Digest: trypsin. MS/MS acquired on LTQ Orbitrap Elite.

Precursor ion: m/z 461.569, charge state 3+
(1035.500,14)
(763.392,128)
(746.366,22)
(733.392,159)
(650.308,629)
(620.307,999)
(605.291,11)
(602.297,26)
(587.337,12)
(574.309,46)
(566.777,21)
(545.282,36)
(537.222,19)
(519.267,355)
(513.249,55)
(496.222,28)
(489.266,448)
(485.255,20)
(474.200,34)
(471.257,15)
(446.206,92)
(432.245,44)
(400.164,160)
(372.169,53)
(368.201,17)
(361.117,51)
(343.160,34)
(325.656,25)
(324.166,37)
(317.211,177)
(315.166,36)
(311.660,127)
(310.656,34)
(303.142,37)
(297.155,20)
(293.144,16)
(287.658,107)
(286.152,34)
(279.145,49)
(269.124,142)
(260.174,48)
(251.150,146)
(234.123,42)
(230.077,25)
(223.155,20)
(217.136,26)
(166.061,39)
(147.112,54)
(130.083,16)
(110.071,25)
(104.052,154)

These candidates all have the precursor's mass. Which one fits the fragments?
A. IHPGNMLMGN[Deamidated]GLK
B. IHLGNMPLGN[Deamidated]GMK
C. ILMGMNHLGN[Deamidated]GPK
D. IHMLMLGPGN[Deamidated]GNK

Option A. How many b and y ions does each candidate match? 13 for A, 6 for B, 2 for C and 3 for D.

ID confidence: good
Peak annotations:
ion	m/z
y6	620.307
b6	650.308
y5	489.266
b5	519.267
int(PGNM)	400.164
y7	733.392
imm(M)	104.052
b2	251.150
int(PGN)	269.124
b7	763.392
int(PGNML)	513.249
y1	147.112
int(MGN[Deamidated]G)	361.117
y4	432.245
y6 2+	310.656
int(GN[Deamidated]GL)	343.160
imm(H)	110.071
int(GN[Deamidated]G)	230.077
b6 2+	325.656
b7-NH3	746.366
y11 2+	566.777
a2	223.155
y10	1035.500